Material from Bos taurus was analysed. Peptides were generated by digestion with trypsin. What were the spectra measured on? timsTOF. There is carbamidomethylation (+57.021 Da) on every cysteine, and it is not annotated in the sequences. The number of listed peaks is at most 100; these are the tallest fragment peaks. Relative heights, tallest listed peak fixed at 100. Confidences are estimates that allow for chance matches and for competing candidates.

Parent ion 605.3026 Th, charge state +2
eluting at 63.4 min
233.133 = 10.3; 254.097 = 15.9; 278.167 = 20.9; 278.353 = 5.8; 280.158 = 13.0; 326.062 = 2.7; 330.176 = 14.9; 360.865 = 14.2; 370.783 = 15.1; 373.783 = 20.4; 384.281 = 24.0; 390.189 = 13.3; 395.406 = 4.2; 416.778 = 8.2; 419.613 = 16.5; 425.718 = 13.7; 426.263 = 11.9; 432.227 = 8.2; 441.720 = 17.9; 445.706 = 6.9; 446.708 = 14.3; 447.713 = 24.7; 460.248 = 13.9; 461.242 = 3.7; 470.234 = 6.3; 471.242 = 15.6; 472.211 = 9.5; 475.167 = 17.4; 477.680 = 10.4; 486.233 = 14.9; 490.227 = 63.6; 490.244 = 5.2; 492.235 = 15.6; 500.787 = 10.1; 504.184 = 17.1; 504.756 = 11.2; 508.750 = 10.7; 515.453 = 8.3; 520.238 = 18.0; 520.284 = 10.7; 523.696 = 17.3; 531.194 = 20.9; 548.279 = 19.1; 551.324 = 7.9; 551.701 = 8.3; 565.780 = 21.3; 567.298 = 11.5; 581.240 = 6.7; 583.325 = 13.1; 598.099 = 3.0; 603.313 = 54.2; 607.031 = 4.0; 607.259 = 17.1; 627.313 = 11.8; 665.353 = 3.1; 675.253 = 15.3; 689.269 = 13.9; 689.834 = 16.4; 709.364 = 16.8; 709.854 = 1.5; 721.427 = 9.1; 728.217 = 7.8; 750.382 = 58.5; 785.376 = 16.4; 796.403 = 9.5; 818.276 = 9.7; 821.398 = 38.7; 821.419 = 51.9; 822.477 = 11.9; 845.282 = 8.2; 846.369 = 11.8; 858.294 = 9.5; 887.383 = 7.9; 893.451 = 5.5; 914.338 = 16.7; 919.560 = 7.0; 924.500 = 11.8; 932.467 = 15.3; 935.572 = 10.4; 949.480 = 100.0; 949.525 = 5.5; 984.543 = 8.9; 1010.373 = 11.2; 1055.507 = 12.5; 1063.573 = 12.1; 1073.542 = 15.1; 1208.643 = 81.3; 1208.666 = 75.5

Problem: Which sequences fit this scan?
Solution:
1) M(ox)LQAFLPDMK (99%)

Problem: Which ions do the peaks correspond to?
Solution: {"y4": 490.227, "y5": 603.313, "y6": 750.382, "y7": 821.419, "y8": 949.480, "a2": 233.133}

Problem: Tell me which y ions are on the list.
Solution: y4, y5, y6, y7 and y8.

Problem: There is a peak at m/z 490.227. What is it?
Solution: The annotation at m/z 490.227 is y4, which stands for the last 4 residues (PDMK), charge 1+.

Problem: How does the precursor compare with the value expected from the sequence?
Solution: Theoretical m/z = 605.3040, thus error = -2.2 ppm.